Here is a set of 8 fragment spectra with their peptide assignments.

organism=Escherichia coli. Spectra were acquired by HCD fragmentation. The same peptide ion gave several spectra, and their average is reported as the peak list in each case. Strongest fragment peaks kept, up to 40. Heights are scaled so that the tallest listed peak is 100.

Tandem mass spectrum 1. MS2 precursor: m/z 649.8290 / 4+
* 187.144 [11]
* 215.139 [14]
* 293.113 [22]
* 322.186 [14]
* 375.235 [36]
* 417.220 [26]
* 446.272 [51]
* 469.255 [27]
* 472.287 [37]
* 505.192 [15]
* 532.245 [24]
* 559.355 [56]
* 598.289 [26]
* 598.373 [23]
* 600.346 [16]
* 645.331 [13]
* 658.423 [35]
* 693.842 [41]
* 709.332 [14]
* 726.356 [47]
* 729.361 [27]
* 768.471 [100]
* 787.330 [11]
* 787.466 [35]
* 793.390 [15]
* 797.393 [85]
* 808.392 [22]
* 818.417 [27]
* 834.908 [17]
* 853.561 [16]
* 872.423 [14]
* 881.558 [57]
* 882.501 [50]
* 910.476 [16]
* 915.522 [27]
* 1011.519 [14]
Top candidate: RIAFVTGHPEYDAQTLAQEFFR
Conf.: fairly confident, 90%
Molecular formula: C119H174N32O34
Calculated mass: 2595.2870 Da
Ions assigned:
* 187.144 [11] (n/a)
* 215.139 [14] (n/a)
* 293.113 [22] (n/a)
* 322.186 [14] (y2)
* 375.235 [36] (n/a)
* 417.220 [26] (n/a)
* 446.272 [51] (n/a)
* 469.255 [27] (y3)
* 472.287 [37] (n/a)
* 505.192 [15] (int PEYD)
* 532.245 [24] (n/a)
* 559.355 [56] (n/a)
* 598.289 [26] (n/a)
* 598.373 [23] (n/a)
* 600.346 [16] (n/a)
* 645.331 [13] (p-18^4+)
* 658.423 [35] (n/a)
* 693.842 [41] (b12^2+)
* 709.332 [14] (y5-17)
* 726.356 [47] (y5)
* 729.361 [27] (b13^2+)
* 768.471 [100] (n/a)
* 787.330 [11] (n/a)
* 787.466 [35] (n/a)
* 793.390 [15] (b14^2+)
* 797.393 [85] (y6)
* 808.392 [22] (n/a)
* 818.417 [27] (n/a)
* 834.908 [17] (b15-18^2+)
* 853.561 [16] (n/a)
* 872.423 [14] (n/a)
* 881.558 [57] (n/a)
* 882.501 [50] (b8)
* 910.476 [16] (y7)
* 915.522 [27] (n/a)
* 1011.519 [14] (y8)

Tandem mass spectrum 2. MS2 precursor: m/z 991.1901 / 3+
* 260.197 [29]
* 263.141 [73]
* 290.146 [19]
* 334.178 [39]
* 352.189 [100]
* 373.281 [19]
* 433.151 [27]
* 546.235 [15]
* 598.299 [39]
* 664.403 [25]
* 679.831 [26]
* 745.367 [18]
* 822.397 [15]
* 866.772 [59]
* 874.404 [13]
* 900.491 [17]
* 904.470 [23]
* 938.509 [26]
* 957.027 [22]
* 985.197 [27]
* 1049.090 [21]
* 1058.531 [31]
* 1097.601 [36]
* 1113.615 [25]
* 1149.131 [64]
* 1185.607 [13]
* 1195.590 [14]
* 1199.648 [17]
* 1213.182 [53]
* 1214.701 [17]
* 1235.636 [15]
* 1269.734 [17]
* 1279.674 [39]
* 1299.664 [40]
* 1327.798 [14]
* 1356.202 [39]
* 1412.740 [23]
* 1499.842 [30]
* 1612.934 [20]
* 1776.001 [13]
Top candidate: SAN[Deamidated]C[Carbamidomethyl]LKAEAIHYIGDLVQRTEVELLK
Conf.: confident, 99%
Molecular formula: C130H215N35O42S
Calculated mass: 2970.5485 Da
Ions assigned:
* 260.197 [29] (y2)
* 263.141 [73] (n/a)
* 290.146 [19] (n/a)
* 334.178 [39] (int YIG)
* 352.189 [100] (n/a)
* 373.281 [19] (y3)
* 433.151 [27] (n/a)
* 546.235 [15] (n/a)
* 598.299 [39] (n/a)
* 664.403 [25] (y11^2+)
* 679.831 [26] (n/a)
* 745.367 [18] (n/a)
* 822.397 [15] (n/a)
* 866.772 [59] (n/a)
* 874.404 [13] (n/a)
* 900.491 [17] (n/a)
* 904.470 [23] (n/a)
* 938.509 [26] (y24^3+)
* 957.027 [22] (y16^2+)
* 985.197 [27] (p-18^3+)
* 1049.090 [21] (y18^2+)
* 1058.531 [31] (n/a)
* 1097.601 [36] (n/a)
* 1113.615 [25] (y19^2+)
* 1149.131 [64] (y20^2+)
* 1185.607 [13] (n/a)
* 1195.590 [14] (n/a)
* 1199.648 [17] (n/a)
* 1213.182 [53] (y21^2+)
* 1214.701 [17] (y10)
* 1235.636 [15] (b22^2+)
* 1269.734 [17] (y22^2+)
* 1279.674 [39] (n/a)
* 1299.664 [40] (n/a)
* 1327.798 [14] (y11)
* 1356.202 [39] (n/a)
* 1412.740 [23] (n/a)
* 1499.842 [30] (y13)
* 1612.934 [20] (y14)
* 1776.001 [13] (y15)

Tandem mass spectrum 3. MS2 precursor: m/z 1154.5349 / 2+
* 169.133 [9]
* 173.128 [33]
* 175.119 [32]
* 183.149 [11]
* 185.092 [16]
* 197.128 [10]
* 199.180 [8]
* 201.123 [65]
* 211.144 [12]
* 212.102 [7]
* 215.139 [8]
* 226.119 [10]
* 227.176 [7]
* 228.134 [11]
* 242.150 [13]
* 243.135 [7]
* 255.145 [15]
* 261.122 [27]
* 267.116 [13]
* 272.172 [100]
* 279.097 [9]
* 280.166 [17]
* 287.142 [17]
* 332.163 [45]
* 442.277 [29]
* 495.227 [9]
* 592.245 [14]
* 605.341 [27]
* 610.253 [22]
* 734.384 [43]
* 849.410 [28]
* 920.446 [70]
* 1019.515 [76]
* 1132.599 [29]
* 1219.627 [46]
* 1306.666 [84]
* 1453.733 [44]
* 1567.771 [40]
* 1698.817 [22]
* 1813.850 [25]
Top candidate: SLMYDMNFSSIVADEYGIPR
Conf.: confident, 99%
Molecular formula: C102H154N24O33S2
Calculated mass: 2307.0552 Da
Ions assigned:
* 169.133 [9] (n/a)
* 173.128 [33] (a2)
* 175.119 [32] (y1)
* 183.149 [11] (int IP-28)
* 185.092 [16] (n/a)
* 197.128 [10] (n/a)
* 199.180 [8] (n/a)
* 201.123 [65] (b2)
* 211.144 [12] (int IP)
* 212.102 [7] (n/a)
* 215.139 [8] (n/a)
* 226.119 [10] (n/a)
* 227.176 [7] (n/a)
* 228.134 [11] (n/a)
* 242.150 [13] (n/a)
* 243.135 [7] (n/a)
* 255.145 [15] (y2-17)
* 261.122 [27] (n/a)
* 267.116 [13] (n/a)
* 272.172 [100] (y2)
* 279.097 [9] (int YD)
* 280.166 [17] (n/a)
* 287.142 [17] (n/a)
* 332.163 [45] (b3)
* 442.277 [29] (y4)
* 495.227 [9] (b4)
* 592.245 [14] (b5-18)
* 605.341 [27] (y5)
* 610.253 [22] (b5)
* 734.384 [43] (y6)
* 849.410 [28] (y7)
* 920.446 [70] (y8)
* 1019.515 [76] (y9)
* 1132.599 [29] (y10)
* 1219.627 [46] (y11)
* 1306.666 [84] (y12)
* 1453.733 [44] (y13)
* 1567.771 [40] (y14)
* 1698.817 [22] (y15)
* 1813.850 [25] (y16)

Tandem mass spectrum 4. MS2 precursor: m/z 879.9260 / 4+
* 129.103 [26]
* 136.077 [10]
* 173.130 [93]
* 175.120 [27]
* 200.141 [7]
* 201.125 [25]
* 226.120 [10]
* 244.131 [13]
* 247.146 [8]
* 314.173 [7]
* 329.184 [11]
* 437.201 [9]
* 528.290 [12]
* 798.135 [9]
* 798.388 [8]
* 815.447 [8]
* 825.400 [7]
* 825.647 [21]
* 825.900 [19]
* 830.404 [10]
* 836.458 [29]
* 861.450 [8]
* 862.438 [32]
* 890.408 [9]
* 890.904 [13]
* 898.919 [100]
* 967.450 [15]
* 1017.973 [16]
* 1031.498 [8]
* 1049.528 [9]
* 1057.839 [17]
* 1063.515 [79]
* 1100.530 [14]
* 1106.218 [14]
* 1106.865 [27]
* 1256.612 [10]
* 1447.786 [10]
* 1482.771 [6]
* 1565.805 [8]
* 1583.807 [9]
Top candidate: SIQPAMLRDDEILTHPVFNRYHSETEMMR
Conf.: fairly confident, 90%
Molecular formula: C151H238N44O47S3
Calculated mass: 3515.6748 Da
Ions assigned:
* 129.103 [26] (n/a)
* 136.077 [10] (immonium Y)
* 173.130 [93] (a2)
* 175.120 [27] (y1)
* 200.141 [7] (n/a)
* 201.125 [25] (b2)
* 226.120 [10] (int QP)
* 244.131 [13] (n/a)
* 247.146 [8] (int VF)
* 314.173 [7] (n/a)
* 329.184 [11] (b3)
* 437.201 [9] (y3)
* 528.290 [12] (n/a)
* 798.135 [9] (n/a)
* 798.388 [8] (n/a)
* 815.447 [8] (n/a)
* 825.400 [7] (n/a)
* 825.647 [21] (n/a)
* 825.900 [19] (n/a)
* 830.404 [10] (n/a)
* 836.458 [29] (n/a)
* 861.450 [8] (n/a)
* 862.438 [32] (n/a)
* 890.408 [9] (y14-17^2+)
* 890.904 [13] (y14-17^2+ M+1)
* 898.919 [100] (y14^2+)
* 967.450 [15] (y15^2+)
* 1017.973 [16] (y16^2+)
* 1031.498 [8] (n/a)
* 1049.528 [9] (n/a)
* 1057.839 [17] (n/a)
* 1063.515 [79] (y26^3+)
* 1100.530 [14] (n/a)
* 1106.218 [14] (n/a)
* 1106.865 [27] (n/a)
* 1256.612 [10] (b11)
* 1447.786 [10] (n/a)
* 1482.771 [6] (b13)
* 1565.805 [8] (b14-18)
* 1583.807 [9] (b14)

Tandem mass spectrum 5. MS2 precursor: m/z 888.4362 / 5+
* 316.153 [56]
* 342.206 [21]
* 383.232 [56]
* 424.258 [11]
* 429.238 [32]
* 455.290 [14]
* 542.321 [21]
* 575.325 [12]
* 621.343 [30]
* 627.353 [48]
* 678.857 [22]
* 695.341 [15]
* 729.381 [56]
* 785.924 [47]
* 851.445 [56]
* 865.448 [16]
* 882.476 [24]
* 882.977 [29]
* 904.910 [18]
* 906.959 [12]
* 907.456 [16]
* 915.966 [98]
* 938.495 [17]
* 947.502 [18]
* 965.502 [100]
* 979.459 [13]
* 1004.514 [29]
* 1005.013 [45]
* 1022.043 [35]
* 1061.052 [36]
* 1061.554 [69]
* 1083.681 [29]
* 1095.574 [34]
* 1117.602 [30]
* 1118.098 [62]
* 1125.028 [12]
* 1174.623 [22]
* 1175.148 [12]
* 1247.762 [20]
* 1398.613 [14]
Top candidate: SLIGAFAGSNPAAFHAEDGSGYQFLVEMLTDLNSRNPQVASR
Conf.: fairly confident, 90%
Molecular formula: C194H297N55O63S
Calculated mass: 4437.1448 Da
Ions assigned:
* 316.153 [56] (n/a)
* 342.206 [21] (int LVE)
* 383.232 [56] (n/a)
* 424.258 [11] (b5-18)
* 429.238 [32] (n/a)
* 455.290 [14] (n/a)
* 542.321 [21] (n/a)
* 575.325 [12] (n/a)
* 621.343 [30] (y11^2+)
* 627.353 [48] (n/a)
* 678.857 [22] (y12^2+)
* 695.341 [15] (n/a)
* 729.381 [56] (y13^2+)
* 785.924 [47] (y14^2+)
* 851.445 [56] (y15^2+)
* 865.448 [16] (n/a)
* 882.476 [24] (n/a)
* 882.977 [29] (n/a)
* 904.910 [18] (n/a)
* 906.959 [12] (y16-18^2+)
* 907.456 [16] (y16-18^2+ M+1)
* 915.966 [98] (y16^2+)
* 938.495 [17] (n/a)
* 947.502 [18] (n/a)
* 965.502 [100] (y17^2+)
* 979.459 [13] (b21^2+)
* 1004.514 [29] (n/a)
* 1005.013 [45] (n/a)
* 1022.043 [35] (y18^2+)
* 1061.052 [36] (n/a)
* 1061.554 [69] (n/a)
* 1083.681 [29] (n/a)
* 1095.574 [34] (y19^2+)
* 1117.602 [30] (n/a)
* 1118.098 [62] (n/a)
* 1125.028 [12] (b23^2+)
* 1174.623 [22] (n/a)
* 1175.148 [12] (n/a)
* 1247.762 [20] (n/a)
* 1398.613 [14] (n/a)

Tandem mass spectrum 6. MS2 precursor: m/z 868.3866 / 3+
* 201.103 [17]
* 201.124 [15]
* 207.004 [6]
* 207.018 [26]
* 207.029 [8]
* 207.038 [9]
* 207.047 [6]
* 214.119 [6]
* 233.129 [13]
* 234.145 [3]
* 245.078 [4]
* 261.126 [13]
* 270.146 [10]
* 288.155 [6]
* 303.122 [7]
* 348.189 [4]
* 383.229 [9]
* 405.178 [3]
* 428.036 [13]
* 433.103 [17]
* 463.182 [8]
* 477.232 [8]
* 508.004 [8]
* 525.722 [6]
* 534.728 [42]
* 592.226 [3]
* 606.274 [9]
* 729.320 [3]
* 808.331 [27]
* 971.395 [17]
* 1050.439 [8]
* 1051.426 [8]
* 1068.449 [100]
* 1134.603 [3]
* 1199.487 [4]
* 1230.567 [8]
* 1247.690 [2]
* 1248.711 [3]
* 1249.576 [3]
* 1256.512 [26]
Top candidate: SISIFEQADEAGVGMPYSDEENSK
Conf.: fairly confident, 90%
Molecular formula: C110H167N27O44S
Calculated mass: 2602.1381 Da
Ions assigned:
* 201.103 [17] (n/a)
* 201.124 [15] (b2)
* 207.004 [6] (n/a)
* 207.018 [26] (n/a)
* 207.029 [8] (n/a)
* 207.038 [9] (n/a)
* 207.047 [6] (n/a)
* 214.119 [6] (int GVG)
* 233.129 [13] (int PY-28)
* 234.145 [3] (y2)
* 245.078 [4] (int DE)
* 261.126 [13] (int PY)
* 270.146 [10] (b3-18)
* 288.155 [6] (b3)
* 303.122 [7] (n/a)
* 348.189 [4] (y3)
* 383.229 [9] (b4-18)
* 405.178 [3] (int FEQ)
* 428.036 [13] (n/a)
* 433.103 [17] (n/a)
* 463.182 [8] (int PYSD)
* 477.232 [8] (y4)
* 508.004 [8] (n/a)
* 525.722 [6] (y9-18^2+)
* 534.728 [42] (y9^2+)
* 592.226 [3] (int PYSDE)
* 606.274 [9] (y5)
* 729.320 [3] (n/a)
* 808.331 [27] (y7)
* 971.395 [17] (y8)
* 1050.439 [8] (y9-18)
* 1051.426 [8] (y9-17)
* 1068.449 [100] (y9)
* 1134.603 [3] (n/a)
* 1199.487 [4] (y10)
* 1230.567 [8] (b12-18)
* 1247.690 [2] (n/a)
* 1248.711 [3] (n/a)
* 1249.576 [3] (n/a)
* 1256.512 [26] (y11)

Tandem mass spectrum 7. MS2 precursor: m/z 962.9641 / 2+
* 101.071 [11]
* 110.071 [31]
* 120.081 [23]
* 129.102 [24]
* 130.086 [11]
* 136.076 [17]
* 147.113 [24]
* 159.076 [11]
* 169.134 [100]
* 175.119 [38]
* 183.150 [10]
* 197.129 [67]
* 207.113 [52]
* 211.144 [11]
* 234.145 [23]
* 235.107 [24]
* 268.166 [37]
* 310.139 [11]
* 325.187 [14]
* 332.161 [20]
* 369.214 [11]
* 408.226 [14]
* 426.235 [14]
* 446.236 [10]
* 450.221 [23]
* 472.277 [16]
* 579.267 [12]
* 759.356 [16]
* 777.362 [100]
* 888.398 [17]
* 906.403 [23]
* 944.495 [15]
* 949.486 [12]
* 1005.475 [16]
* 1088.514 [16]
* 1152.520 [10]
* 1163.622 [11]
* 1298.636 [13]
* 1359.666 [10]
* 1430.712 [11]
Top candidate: SFPVAGTLM[Oxidation]VEPTESESK
Conf.: confident, 99%
Molecular formula: C83H133N19O31S
Calculated mass: 1923.9136 Da
Ions assigned:
* 101.071 [11] (n/a)
* 110.071 [31] (n/a)
* 120.081 [23] (immonium F)
* 129.102 [24] (y1-18)
* 130.086 [11] (y1-17)
* 136.076 [17] (n/a)
* 147.113 [24] (y1)
* 159.076 [11] (int GT)
* 169.134 [100] (int PV-28)
* 175.119 [38] (n/a)
* 183.150 [10] (n/a)
* 197.129 [67] (int PV)
* 207.113 [52] (a2)
* 211.144 [11] (n/a)
* 234.145 [23] (y2)
* 235.107 [24] (b2)
* 268.166 [37] (int PVA)
* 310.139 [11] (n/a)
* 325.187 [14] (int PVAG)
* 332.161 [20] (b3)
* 369.214 [11] (n/a)
* 408.226 [14] (n/a)
* 426.235 [14] (int PVAGT)
* 446.236 [10] (n/a)
* 450.221 [23] (y4)
* 472.277 [16] (n/a)
* 579.267 [12] (y5)
* 759.356 [16] (y7-18)
* 777.362 [100] (y7)
* 888.398 [17] (y8-18)
* 906.403 [23] (y8)
* 944.495 [15] (n/a)
* 949.486 [12] (n/a)
* 1005.475 [16] (y9)
* 1088.514 [16] (y10-64)
* 1152.520 [10] (y10)
* 1163.622 [11] (n/a)
* 1298.636 [13] (n/a)
* 1359.666 [10] (y13-64)
* 1430.712 [11] (y14-64)

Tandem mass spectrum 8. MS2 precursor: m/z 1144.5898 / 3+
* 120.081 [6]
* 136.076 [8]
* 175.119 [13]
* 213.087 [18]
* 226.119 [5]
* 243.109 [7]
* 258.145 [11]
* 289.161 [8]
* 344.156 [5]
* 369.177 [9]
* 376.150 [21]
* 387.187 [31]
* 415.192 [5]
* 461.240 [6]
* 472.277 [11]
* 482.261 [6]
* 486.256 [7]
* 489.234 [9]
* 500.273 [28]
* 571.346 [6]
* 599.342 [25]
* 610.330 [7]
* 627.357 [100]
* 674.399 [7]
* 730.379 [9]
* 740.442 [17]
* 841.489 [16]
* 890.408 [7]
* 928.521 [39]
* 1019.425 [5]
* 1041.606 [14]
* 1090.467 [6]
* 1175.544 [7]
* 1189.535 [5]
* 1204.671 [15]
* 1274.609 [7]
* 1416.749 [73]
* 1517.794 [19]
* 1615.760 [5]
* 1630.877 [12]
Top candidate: SGIEIVMC[Carbamidomethyl]GLDVTNQAILTPDYLSTLPQLNR
Conf.: confident, 99%
Molecular formula: C149H247N39O49S2
Calculated mass: 3430.7476 Da
Ions assigned:
* 120.081 [6] (n/a)
* 136.076 [8] (immonium Y)
* 175.119 [13] (y1)
* 213.087 [18] (int PD)
* 226.119 [5] (int PQ)
* 243.109 [7] (int NQ)
* 258.145 [11] (b3)
* 289.161 [8] (y2)
* 344.156 [5] (int TNQ)
* 369.177 [9] (b4-18)
* 376.150 [21] (int PDY)
* 387.187 [31] (b4)
* 415.192 [5] (int TNQA)
* 461.240 [6] (n/a)
* 472.277 [11] (a5)
* 482.261 [6] (b5-18)
* 486.256 [7] (n/a)
* 489.234 [9] (int PDYL)
* 500.273 [28] (b5)
* 571.346 [6] (a6)
* 599.342 [25] (b6)
* 610.330 [7] (y5-17)
* 627.357 [100] (y5)
* 674.399 [7] (n/a)
* 730.379 [9] (b7)
* 740.442 [17] (y6)
* 841.489 [16] (y7)
* 890.408 [7] (b8)
* 928.521 [39] (y8)
* 1019.425 [5] (n/a)
* 1041.606 [14] (y9)
* 1090.467 [6] (n/a)
* 1175.544 [7] (b11)
* 1189.535 [5] (n/a)
* 1204.671 [15] (y10)
* 1274.609 [7] (b12)
* 1416.749 [73] (y12)
* 1517.794 [19] (y13)
* 1615.760 [5] (n/a)
* 1630.877 [12] (y14)